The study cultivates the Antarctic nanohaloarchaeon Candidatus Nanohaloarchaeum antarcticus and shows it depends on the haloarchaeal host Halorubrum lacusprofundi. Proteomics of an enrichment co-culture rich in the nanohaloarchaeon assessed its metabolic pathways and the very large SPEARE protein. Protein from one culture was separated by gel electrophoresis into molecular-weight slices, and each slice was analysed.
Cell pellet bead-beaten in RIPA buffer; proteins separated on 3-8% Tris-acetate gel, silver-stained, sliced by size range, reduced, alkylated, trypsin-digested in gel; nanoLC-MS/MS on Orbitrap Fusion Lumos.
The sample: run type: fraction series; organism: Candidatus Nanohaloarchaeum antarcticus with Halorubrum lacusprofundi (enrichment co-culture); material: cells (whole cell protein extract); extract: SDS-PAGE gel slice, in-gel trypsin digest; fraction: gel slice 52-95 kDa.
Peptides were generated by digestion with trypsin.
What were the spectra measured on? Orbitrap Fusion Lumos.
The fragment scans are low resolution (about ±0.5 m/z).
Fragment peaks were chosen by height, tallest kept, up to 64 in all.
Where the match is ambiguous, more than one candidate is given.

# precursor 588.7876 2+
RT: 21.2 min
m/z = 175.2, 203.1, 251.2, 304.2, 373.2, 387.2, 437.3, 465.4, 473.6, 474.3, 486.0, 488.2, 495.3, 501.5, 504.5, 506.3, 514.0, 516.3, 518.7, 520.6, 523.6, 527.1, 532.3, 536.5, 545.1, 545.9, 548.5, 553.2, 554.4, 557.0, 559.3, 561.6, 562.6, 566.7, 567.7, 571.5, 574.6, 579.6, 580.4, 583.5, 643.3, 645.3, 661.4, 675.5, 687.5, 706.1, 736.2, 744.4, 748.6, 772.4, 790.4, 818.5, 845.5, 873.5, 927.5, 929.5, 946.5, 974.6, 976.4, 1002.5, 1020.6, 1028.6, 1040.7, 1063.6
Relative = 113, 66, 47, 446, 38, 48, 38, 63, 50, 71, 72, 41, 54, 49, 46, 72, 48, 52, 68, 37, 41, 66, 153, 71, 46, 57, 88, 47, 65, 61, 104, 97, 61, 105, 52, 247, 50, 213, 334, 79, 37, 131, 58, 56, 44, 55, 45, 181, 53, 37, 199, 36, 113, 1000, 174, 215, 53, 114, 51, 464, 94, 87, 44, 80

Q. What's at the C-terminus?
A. The residue is arginine (R).

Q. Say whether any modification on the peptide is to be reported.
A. No reportable modification.

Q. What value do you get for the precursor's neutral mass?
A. Mass (neutral) 1175.561 Da, computed as (m/z − 1.00728) × 2.

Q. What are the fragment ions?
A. 175.2 y1, 203.1 a2, 304.2 y2, 387.2 b3, 516.3 b4, 532.3 y4, 579.6 p-H2O 2+, 643.3 y5-H2O, 645.3 b5, 661.4 y5, 744.4 b6, 772.4 y6-H2O, 790.4 y6, 845.5 a7, 873.5 b7, 929.5 y7-NH3, 946.5 y7, 1002.5 b8, 1028.6 y8-NH3

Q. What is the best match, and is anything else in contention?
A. MVREEVEER
How sure: 0.99

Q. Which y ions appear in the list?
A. y1, y2, y4, y5, y6 and y7.